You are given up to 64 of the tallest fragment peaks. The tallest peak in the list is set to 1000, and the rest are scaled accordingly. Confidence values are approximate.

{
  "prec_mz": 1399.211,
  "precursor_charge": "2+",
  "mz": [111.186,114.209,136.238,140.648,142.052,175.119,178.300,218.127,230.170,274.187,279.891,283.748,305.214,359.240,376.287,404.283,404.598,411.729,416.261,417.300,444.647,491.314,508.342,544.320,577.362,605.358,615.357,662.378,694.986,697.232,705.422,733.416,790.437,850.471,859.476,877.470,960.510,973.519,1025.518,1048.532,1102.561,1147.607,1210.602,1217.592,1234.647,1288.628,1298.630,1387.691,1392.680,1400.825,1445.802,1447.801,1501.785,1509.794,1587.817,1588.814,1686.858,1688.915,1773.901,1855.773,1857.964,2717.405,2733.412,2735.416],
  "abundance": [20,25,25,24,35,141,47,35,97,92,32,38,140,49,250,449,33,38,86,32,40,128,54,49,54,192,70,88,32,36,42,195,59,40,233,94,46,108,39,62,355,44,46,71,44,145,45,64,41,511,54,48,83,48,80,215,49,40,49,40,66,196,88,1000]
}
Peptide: [TMTpro]-VSNGAGSM[Oxidation]SVSLVADENPFAQGALR - 0.99
Formula: C112[13C]7H194N32[15N]2O41S; Monoisotopic mass: 2796.4037 Da; Explained intensity: 49%; Bond coverage: 20 of 24; From protein: Gelsolin (Gsn, P13020); Position in protein: 301-325
Fragment annotation: 175.12 = y1; 305.21 = cleaved tag; 359.24 = y3; 376.29 = a1; 404.28 = b1; 416.26 = y4; 491.31 = b2; 544.32 = y5; 577.36 = a3; 605.36 = b3; 615.36 = y6; 662.38 = b4; 705.42 = a5; 733.42 = b5; 790.44 = b6; 859.48 = y8; 877.47 = b7; 960.51 = b8-CH4SO; 973.52 = y9; 1102.56 = y10; 1210.60 = b10; 1217.59 = y11; 1288.63 = y12; 1387.69 = y13; 1509.79 = b13; 1587.82 = y15; 1773.90 = y17

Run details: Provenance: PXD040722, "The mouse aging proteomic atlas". The sample comes from Mus musculus. The sample: strain: C57BL/6J; genotype: wild type; mixed in run: ages 6, 15, 24 and 30 months. Digestion enzyme: trypsin. The instrument in this experiment was Orbitrap Fusion Lumos.